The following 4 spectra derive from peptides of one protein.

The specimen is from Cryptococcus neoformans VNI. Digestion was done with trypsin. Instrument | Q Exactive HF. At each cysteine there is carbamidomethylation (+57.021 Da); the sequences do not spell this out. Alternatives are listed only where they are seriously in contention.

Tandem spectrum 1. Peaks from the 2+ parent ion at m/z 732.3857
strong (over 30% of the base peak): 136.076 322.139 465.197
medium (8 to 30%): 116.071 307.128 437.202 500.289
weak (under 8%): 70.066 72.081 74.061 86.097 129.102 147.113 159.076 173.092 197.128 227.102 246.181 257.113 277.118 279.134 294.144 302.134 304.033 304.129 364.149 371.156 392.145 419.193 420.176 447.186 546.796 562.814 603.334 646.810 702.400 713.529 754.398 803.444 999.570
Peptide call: TGYE(+14.02)PVTVEEVVK
Probability: 0.90
Close rivals: n/a
Peak labels: 70.07 is Imm-P | 72.08 is Imm-V | 74.06 is a1 | 129.10 is y1-H2O | 136.08 is Imm-Y | 147.11 is y1 | 159.08 is b2 | 197.13 is internal PV | 246.18 is y2 | 279.13 is internal YE(+14.02)-CO | 294.14 is a3 | 304.13 is b3-H2O | 307.13 is internal YE(+14.02) | 322.14 is b3 | 364.15 is internal GYE(+14.02) | 437.20 is a4 | 447.19 is b4-H2O | 465.20 is b4 | 500.29 is y9(2+) | 562.81 is y10-H2O(2+) | 603.33 is y5 | 702.40 is y6 | 803.44 is y7 | 999.57 is y9

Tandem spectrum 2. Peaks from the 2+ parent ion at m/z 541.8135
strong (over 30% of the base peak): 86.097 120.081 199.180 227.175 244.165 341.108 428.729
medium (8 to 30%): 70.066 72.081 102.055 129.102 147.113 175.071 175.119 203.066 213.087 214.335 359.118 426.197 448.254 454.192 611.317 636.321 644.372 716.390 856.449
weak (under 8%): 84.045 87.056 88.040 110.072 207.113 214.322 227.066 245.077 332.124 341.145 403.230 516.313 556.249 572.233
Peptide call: IIPDQIIDR
Probability: 0.99
Close rivals: n/a
Peak labels: 70.07 is Imm-P | 84.05 is Imm-Q-NH3 | 86.10 is Imm-L/I | 88.04 is Imm-D | 175.12 is y1 | 199.18 is a2 | 213.09 is internal PD | 227.18 is b2 | 341.15 is internal PDQ | 403.23 is y3 | 428.73 is y7(2+) | 516.31 is y4 | 644.37 is y5 | 856.45 is y7

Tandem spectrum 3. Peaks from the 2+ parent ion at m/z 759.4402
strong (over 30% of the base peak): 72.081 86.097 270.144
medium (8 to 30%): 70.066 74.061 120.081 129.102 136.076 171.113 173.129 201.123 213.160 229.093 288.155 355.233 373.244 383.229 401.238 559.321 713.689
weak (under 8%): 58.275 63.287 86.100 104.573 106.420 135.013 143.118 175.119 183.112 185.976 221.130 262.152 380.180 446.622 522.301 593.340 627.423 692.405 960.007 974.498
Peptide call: ISSLPSGALVAFISR
Probability: 0.99
Close rivals: n/a
Peak labels: 70.07 is Imm-P | 72.08 is Imm-V | 86.10 is Imm-L/I | 120.08 is Imm-F | 143.12 is internal VA-CO | 171.11 is internal VA | 173.13 is a2 | 175.12 is y1 | 183.11 is b2-H2O | 201.12 is b2 | 213.16 is internal LV | 262.15 is y2 | 270.14 is b3-H2O | 288.16 is b3 | 355.23 is internal ALVA | 373.24 is a4 | 383.23 is b4-H2O | 401.24 is b4 | 522.30 is y4 | 559.32 is y11(2+) | 593.34 is y5 | 692.41 is y6

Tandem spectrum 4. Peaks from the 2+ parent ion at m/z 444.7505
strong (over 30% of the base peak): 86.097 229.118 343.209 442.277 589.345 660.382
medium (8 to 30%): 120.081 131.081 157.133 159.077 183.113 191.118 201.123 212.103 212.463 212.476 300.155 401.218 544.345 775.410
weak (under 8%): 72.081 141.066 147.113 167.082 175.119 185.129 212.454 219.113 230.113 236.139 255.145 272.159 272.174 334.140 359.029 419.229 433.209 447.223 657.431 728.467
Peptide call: LN(+0.98)AFVAPR
Probability: 0.99
Close rivals: n/a
Peak labels: 72.08 is Imm-V | 86.10 is Imm-L/I | 120.08 is Imm-F | 175.12 is y1 | 191.12 is internal AF-CO | 201.12 is a2 | 219.11 is internal AF | 229.12 is b2 | 255.15 is y2-NH3 | 272.16 is a3 | 272.17 is y2 | 300.16 is b3 | 334.14 is internal N(+0.98)AF | 343.21 is y3 | 419.23 is a4 | 433.21 is internal N(+0.98)AFV | 442.28 is y4 | 447.22 is b4 | 589.35 is y5 | 660.38 is y6 | 775.41 is y7

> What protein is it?
S-methyl-5'-thioadenosine phosphorylase (CNAG_00165, J9VDD8).

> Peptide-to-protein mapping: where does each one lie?
ISSLPSGALVAFISR (72-86), IIPDQIIDR (134-142), LNAFVAPR (171-178), TGYEPVTVEEVVK (254-266).

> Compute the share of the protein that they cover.
Sequence coverage: 45/331 residues, 14%.